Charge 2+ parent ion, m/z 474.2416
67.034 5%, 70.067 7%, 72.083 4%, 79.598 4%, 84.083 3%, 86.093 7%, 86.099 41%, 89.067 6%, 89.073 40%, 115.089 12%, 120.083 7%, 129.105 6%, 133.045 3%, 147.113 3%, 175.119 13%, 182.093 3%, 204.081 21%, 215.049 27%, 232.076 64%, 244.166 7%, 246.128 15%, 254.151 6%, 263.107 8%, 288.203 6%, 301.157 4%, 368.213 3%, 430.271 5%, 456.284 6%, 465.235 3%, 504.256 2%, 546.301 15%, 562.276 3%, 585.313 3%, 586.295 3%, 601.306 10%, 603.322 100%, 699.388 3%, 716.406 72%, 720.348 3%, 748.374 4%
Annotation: 175.119 -> y1 +R; 546.301 -> y5; 603.322 -> y6 +G; 716.406 -> y7 +I; 232.076 -> b2 +AC[Carbamidomethyl]; 585.313 -> y6-H2O; 586.295 -> y6-NH3; 204.081 -> a2; 465.235 -> parent-H2O++; 72.083 -> imm V; 86.099 -> imm L/I
Sequence: AC[Carbamidomethyl]IGGTNVR
Reliability: secure
Calculated monoisotopic mass: 946.4654 Da
Error: +3.4 ppm
Explained intensity: 61%
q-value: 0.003
Specificity: one end was not made by the enzyme

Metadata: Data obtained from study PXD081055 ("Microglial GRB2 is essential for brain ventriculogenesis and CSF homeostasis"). This sample is of Mus musculus origin. Conditions of this sample: material: whole brain; genotype: wild type (Grb2 fl/fl control). Enzymatic digestion was performed using trypsin. Mass spectrometer: Q Exactive Plus. Fragmentation method: HCD.